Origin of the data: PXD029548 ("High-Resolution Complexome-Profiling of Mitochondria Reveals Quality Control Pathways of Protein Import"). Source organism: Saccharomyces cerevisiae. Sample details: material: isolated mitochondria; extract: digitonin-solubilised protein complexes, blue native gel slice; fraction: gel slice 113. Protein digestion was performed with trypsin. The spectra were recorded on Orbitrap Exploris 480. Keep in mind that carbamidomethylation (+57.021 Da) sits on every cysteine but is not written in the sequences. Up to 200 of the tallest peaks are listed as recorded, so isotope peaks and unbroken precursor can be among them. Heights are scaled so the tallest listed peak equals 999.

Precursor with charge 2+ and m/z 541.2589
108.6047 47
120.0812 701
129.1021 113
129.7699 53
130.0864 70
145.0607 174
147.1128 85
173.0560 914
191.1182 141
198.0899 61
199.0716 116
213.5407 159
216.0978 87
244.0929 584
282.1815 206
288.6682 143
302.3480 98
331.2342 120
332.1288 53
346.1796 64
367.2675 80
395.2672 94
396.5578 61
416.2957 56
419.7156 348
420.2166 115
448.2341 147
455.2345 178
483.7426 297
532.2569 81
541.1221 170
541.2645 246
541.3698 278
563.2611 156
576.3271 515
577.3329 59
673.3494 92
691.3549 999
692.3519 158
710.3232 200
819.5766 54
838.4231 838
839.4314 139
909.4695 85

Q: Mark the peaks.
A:
120.0812 → imm(F)
129.1021 → y1-H2O
130.0864 → y1-NH3
145.0607 → a2
147.1128 → y1
173.0560 → b2
216.0978 → a3
244.0929 → b3
288.6682 → y4^2+
346.1796 → y5^2+
416.2957 → y3
419.7156 → y6^2+
420.2166 → y6^2+ 13C
455.2345 → y7^2+
483.7426 → y8^2+
532.2569 → p-H2O^2+
576.3271 → y4
577.3329 → y4 13C
673.3494 → y5-H2O
691.3549 → y5
692.3519 → y5 13C
838.4231 → y6
839.4314 → y6 13C
909.4695 → y7

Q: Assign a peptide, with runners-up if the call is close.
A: DGAFDCLRK (confidence 99%)

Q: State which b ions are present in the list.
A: b2 and b3.